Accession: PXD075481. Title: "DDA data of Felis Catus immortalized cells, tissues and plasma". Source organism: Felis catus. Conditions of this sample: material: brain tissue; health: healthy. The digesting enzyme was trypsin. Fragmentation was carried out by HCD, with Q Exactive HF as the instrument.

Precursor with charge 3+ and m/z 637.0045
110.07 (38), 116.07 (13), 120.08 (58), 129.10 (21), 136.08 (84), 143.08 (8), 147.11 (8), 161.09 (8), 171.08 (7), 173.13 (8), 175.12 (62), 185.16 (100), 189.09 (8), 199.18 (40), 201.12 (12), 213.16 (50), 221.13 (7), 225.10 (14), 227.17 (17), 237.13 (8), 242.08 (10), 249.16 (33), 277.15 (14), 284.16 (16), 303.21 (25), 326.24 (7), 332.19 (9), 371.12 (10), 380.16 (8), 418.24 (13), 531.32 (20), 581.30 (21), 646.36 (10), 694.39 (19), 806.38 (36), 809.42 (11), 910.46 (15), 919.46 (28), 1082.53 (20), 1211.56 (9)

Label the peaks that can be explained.
| m/z | ion |
|---|---|
| 185.16 | a2+ |
| 136.08 | Imm-Y |
| 175.12 | y1+ |
| 213.16 | b2+ |
| 199.18 | int(IL-CO) |
| 806.38 | y6+ |
| 249.16 | int(YI-CO) |
| 919.46 | y7+ |
| 303.21 | y2+ |
| 1082.53 | y8+ |
| 531.32 | y4+ |
| 227.17 | int(IL) |
| 277.15 | int(YI) |
| 646.36 | y5+ |
| 1211.56 | y9+ |
| 326.24 | b3+ |

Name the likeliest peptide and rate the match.
VILLDGSEYIC(+57.02)DVEKR (very likely, 90%)
Probably co-isolated: STLVHSLFLTDLYKDR (3+), giving b2+ 189.09, y3+ 418.24, y4+ 581.30, y5+ 694.39, y6+ 809.42, y7+ 910.46